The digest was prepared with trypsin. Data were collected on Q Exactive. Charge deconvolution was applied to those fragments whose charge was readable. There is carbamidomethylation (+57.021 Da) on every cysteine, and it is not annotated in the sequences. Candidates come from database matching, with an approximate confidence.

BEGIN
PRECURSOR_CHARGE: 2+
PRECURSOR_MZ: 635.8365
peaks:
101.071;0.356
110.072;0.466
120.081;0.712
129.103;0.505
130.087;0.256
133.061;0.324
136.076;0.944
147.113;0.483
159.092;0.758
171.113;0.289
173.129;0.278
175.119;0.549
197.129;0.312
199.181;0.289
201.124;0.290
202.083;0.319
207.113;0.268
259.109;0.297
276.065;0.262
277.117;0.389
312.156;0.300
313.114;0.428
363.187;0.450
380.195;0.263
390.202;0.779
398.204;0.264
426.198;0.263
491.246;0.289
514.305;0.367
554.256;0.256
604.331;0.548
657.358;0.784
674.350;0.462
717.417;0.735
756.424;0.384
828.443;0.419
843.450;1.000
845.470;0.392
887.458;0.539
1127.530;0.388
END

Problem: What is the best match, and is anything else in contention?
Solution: [Gln->pyro-Glu]-QNSLQLLQSEK
Est. probability: 99%

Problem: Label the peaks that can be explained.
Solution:
mz,ion
101.071,immonium Q
129.103,y1-H2O
130.087,y1-NH3
147.113,y1
313.114,b3
363.187,y3
398.204,a4
426.198,b4
491.246,y4
554.256,b5
604.331,y5
717.417,y6
828.443,y7-NH3
845.470,y7

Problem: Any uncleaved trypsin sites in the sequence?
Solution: No, none.